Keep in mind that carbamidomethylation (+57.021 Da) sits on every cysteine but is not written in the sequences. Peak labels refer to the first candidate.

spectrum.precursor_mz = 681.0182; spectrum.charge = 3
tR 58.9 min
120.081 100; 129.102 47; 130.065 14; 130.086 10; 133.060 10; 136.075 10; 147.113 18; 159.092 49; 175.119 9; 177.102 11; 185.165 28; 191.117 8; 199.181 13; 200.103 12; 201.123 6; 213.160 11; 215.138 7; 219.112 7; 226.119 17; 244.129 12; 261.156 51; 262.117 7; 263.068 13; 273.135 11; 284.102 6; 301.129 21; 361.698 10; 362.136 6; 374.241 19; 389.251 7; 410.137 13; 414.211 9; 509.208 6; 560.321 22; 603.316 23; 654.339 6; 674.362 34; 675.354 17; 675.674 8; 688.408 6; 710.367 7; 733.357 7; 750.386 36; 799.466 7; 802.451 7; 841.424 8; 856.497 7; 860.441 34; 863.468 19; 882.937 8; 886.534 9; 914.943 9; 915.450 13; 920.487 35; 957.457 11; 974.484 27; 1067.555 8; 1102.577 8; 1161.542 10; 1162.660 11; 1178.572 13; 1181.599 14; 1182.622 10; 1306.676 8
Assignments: y1 = 147.113; y2 = 261.156; y3 = 374.241; y4 = 560.321; y5 = 674.362; y6 = 860.441; y7 = 974.484; y9 = 1178.572; b5 = 603.316; b6 = 750.386; b7 = 863.468; b8 = 920.487; b9 = 1067.555; b10 = 1181.599; y1-H2O = 129.102; y1-NH3 = 130.086; y2-NH3 = 244.129; y7-NH3 = 957.457; y9-NH3 = 1161.542; b6-NH3 = 733.357; b7-CH4SO = 799.466; b8-CH4SO = 856.497; int IV-CO = 185.165; int IV = 213.160; int FN = 262.117; int M(ox)D = 263.068; int NW-CO = 273.135; int NW = 301.129; int VM(ox)D = 362.136; int M(ox)DF = 410.137; int NWI = 414.211; int VM(ox)DF = 509.208; imm(F) = 120.081; imm(W) = 159.092
Proposed peptides:
#1 KIVM(ox)DFLGFNWNWINK, 99%
Mods: oxidation on M4
Chemical formula: C98H141N23O23S
Precursor mass error: +1.8 ppm
Share of listed intensity explained: 73%
Source protein: Hypoxia-inducible factor 1-alpha inhibitor (HIF1AN, Q9NWT6)
Residues: 157-172
Precursor neutral mass: 2040.033 Da

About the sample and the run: Source organism: Homo sapiens. Proteins were digested with trypsin. Spectra were acquired by HCD fragmentation.